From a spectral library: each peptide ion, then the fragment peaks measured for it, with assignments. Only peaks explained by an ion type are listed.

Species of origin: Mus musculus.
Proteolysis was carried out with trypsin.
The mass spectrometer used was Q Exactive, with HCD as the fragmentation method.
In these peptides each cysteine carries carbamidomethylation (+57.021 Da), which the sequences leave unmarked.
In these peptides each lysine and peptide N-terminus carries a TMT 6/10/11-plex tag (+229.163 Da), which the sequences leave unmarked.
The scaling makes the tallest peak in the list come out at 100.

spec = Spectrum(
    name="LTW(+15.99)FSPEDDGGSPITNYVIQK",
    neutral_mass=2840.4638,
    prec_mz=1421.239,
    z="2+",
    data=[(120.081, 6, "imm F"), (136.076, 3, "imm Y"), (183.149, 3, "int(PI-28)"), (211.144, 2, "int(PI)"), (216.098, 5, "int(TN)"), (227.102, 3, "int(PE)"), (230.170, 100, "tag ion"), (294.180, 2, "int(PIT-18)"), (312.191, 2, "int(PIT)"), (315.260, 15, "a1"), (342.129, 3, "int(PED)"), (343.254, 29, "b1"), (376.276, 33, "y1"), (416.308, 3, "a2"), (426.292, 3, "b2-18"), (444.303, 18, "b2"), (457.158, 2, "int(PEDD)"), (487.308, 7, "y2-17"), (504.335, 21, "y2"), (589.295, 2, "int(PITNY)"), (617.419, 18, "y3"), (618.380, 3, "a3"), (628.364, 2, "b3-18"), (646.376, 18, "b3"), (716.485, 2, "y4"), (765.447, 9, "a4"), (793.450, 9, "b4"), (852.483, 3, "a5"), (862.461, 2, "b5-18"), (879.553, 5, "y5"), (880.476, 13, "b5"), (993.592, 2, "y6"), (1221.587, 2, "b8")]
)
ID confidence: fairly confident